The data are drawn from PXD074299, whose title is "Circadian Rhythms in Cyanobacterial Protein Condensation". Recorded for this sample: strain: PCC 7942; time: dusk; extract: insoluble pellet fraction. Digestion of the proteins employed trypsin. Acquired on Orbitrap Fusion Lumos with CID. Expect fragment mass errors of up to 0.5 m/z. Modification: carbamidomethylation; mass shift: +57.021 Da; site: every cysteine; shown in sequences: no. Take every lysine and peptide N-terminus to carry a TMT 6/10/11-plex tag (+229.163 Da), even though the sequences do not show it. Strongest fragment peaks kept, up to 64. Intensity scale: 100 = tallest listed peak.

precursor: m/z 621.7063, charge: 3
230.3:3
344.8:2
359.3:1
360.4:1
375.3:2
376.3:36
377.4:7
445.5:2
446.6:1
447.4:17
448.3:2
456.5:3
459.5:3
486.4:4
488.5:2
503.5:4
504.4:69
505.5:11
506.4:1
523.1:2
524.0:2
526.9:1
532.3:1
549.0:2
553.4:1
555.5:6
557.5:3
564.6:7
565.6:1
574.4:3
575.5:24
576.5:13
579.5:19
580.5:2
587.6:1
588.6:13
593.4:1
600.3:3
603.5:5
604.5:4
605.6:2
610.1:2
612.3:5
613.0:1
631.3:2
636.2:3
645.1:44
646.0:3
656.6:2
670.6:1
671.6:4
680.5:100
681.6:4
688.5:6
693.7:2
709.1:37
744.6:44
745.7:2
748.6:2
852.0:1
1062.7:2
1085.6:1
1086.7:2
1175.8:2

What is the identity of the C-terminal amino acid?
Lysine (K)

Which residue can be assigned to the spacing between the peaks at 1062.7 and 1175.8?
Gap of 113.1 observed, consistent with residue mass 113.1 for leucine or isoleucine (L/I).

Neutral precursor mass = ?
1862.097 Da, found by subtracting 1.00728 from the m/z and multiplying the difference by 3.

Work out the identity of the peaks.
376.3,y1 +K
447.4,y2 +A
504.4,y3 +G
575.5,y4 +A
688.5,y5 +I
456.5,b2 +LI
656.6,b4 +SL
1062.7,b8
1175.8,b9 +L
588.6,b9 2+
645.1,b10 2+ +I
680.5,b11 2+ +A
709.1,b12 2+ +G
744.6,b13 2+ +A
486.4,y3-H2O
557.5,y4-H2O
523.1,b8-H2O 2+
579.5,b9-H2O 2+
377.4,y1 M+1
448.3,y2 M+1
505.5,y3 M+1

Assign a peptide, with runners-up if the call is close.
LISLDM(+15.99)GSLIAGAK
Reliability: confident, 99%

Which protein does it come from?
Chaperone protein ClpB 2 (clpB2, O34209), residues 241 to 254.

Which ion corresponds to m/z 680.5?
The peak at m/z 680.5 is assigned to b11 2+, which represents the first 11 residues (LISLDMGSLIA), charge 2+.